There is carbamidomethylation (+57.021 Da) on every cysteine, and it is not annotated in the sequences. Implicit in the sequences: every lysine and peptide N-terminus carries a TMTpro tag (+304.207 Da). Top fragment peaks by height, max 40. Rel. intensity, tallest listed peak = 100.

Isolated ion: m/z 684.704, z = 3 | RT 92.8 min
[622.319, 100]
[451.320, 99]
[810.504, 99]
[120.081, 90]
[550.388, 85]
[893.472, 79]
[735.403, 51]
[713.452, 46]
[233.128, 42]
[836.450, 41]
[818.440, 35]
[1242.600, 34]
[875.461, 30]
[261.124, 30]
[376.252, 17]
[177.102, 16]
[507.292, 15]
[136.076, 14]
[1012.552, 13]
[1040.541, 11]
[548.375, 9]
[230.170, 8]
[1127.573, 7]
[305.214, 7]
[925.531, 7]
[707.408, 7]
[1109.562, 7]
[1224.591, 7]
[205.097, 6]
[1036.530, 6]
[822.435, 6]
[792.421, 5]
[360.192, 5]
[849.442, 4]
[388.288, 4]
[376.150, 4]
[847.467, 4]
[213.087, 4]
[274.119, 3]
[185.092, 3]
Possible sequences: {"AMDLTGFSDPYVK": "99%"}
Modified residues: only the fixed ones
Theoretical neutral mass: 2051.0895 Da
Intensity explained: 95%
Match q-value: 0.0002
Protein: Synaptotagmin-3 (Syt3, P40748)
Protein's organism: Rattus norvegicus
Observed mass: 2051.090 Da
Order not fixed by the main ion series: none
Ions assigned: 120.081 (immonium F); 136.076 (immonium Y); 177.102 (int(GF-CO)); 185.092 (int(DP-CO)); 205.097 (int(GF)); 213.087 (int(DP)); 233.128 (int(PY-CO)); 261.124 (int(PY)); 305.214 (tag ion); 360.192 (int(PYV)); 376.150 (int(DPY)); 376.252 (b1); 451.320 (y1); 507.292 (b2); 550.388 (y2); 622.319 (b3); 707.408 (a4); 713.452 (y3); 735.403 (b4); 810.504 (y4); 818.440 (b5-H2O); 836.450 (b5); 875.461 (b6-H2O); 893.472 (b6); 925.531 (y5); 1012.552 (a7); 1040.541 (b7); 1109.562 (b8-H2O); 1127.573 (b8); 1224.591 (b9-H2O); 1242.600 (b9)

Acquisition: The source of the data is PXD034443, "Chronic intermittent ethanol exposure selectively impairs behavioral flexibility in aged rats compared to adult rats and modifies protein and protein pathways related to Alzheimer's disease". organism=Rattus norvegicus. The sample: material: hippocampus; time: young adult (8 weeks old at start); tmt mix: ethanol gavage and water gavage rats; fraction: 6. The protein sample was treated with trypsin for digestion. The experiment used Q Exactive HF as its mass spectrometer.